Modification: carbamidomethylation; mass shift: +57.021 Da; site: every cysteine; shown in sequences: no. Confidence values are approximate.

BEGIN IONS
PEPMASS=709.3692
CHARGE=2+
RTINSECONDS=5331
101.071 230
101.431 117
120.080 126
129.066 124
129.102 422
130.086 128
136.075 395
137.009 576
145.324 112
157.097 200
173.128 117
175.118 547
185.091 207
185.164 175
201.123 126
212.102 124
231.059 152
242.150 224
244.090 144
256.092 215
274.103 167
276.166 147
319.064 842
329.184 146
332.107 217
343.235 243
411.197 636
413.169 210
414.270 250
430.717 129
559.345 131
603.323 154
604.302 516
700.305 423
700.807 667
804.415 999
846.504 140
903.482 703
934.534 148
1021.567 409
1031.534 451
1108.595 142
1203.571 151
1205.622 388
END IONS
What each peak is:
175.118  y1
276.166  y2
604.302  y6
804.415  y8
903.482  y9
1031.534  y10
274.103  b3
256.092  b3-H2O
242.150  LGA internal
101.071  imm(Q)
First choice: DASLQVSLGAAETR (high, 99%)
Elemental formula: C58H100N18O23
Monoisotopic mass: 1416.7209 Da
Matched intensity: 33%
Cleavages seen: 7 of 13
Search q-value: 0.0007
From protein: G protein-regulated inducer of neurite outgrowth 1 (GPRIN1, H9FPJ5)
Order not fixed by the main ion series: D1-S3, S7-L8, G9-E12

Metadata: The study's record names Macaca mulatta and Rattus norvegicus. Recorded for this sample: material: dorsolateral prefrontal cortex; time: 7 years of age; age group: young; extract: heat-stable fraction, total lysate (unenriched). The enzyme used for digestion was trypsin. What were the spectra measured on? Q Exactive.